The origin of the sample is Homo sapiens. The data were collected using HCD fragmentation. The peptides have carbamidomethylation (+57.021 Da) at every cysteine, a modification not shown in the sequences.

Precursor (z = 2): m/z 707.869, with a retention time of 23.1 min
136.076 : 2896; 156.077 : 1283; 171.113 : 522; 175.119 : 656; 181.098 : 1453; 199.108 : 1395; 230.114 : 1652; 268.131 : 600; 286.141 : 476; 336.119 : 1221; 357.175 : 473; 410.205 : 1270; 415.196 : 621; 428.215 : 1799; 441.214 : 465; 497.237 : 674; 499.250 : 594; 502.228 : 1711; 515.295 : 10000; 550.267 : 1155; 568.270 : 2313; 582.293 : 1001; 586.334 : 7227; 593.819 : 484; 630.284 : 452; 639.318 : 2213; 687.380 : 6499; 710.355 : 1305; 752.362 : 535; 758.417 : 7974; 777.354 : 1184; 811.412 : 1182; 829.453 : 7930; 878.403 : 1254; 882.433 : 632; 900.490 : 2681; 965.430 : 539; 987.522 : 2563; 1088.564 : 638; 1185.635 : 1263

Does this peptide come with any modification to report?
No, none.

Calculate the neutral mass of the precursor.
1413.723 Da = 2 × (m/z − 1.00728).

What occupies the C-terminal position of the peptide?
Arginine (R)

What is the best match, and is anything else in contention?
- GATPTSAAATAPSGVR	0.99

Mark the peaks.
y5	515.295
y8	758.417
y9	829.453
y6	586.334
y7	687.380
y10	900.490
y11	987.522
b7-H2O	568.270
b5	428.215
b3	230.114
int. TP-H2O	181.098
int. TP	199.108
b9-H2O	710.355
b5-H2O	410.205
b6-H2O	497.237
y1	175.119
y12	1088.564
b11-H2O	882.433
int. PTS-H2O	268.131
int. PTSAAA	499.250
int. TP-CO	171.113
int. PTS	286.141
int. PTSA	357.175

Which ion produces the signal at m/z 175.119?
Peak m/z 175.119 -> y1: the last residue (R), charge 1+.

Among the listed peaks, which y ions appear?
y1, y5, y6, y7, y8, y9, y10, y11 and y12.